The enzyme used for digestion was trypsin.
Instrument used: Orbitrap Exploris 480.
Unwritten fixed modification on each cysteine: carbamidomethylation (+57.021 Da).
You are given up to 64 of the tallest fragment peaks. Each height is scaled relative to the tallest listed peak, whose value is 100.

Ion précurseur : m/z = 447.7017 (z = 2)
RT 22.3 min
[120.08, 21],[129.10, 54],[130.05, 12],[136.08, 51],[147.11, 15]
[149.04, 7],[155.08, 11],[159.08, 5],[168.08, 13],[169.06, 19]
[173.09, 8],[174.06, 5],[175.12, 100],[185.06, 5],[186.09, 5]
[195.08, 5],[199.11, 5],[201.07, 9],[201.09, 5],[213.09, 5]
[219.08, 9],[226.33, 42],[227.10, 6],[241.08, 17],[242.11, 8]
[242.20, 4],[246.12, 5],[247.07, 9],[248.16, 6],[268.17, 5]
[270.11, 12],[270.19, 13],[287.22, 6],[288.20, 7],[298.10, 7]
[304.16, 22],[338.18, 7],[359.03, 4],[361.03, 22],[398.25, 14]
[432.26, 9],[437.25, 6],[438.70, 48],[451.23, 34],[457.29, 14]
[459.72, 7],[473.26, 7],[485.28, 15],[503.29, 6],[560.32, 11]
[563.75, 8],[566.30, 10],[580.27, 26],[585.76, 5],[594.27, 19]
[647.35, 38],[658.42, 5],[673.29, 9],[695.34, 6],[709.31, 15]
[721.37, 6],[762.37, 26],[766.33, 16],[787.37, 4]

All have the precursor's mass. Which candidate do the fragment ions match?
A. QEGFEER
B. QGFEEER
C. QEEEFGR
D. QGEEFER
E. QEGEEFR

Answer: D

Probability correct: 99%
Explained peaks:
immonium F: 120.08
b2-H2O: 168.08
b2-NH3: 169.06
y1: 175.12
b2: 186.09
b3-NH3: 298.10
y2: 304.16
parent-H2O 2+: 438.70
y3: 451.23
y4: 580.27
y5: 709.31
y6: 766.33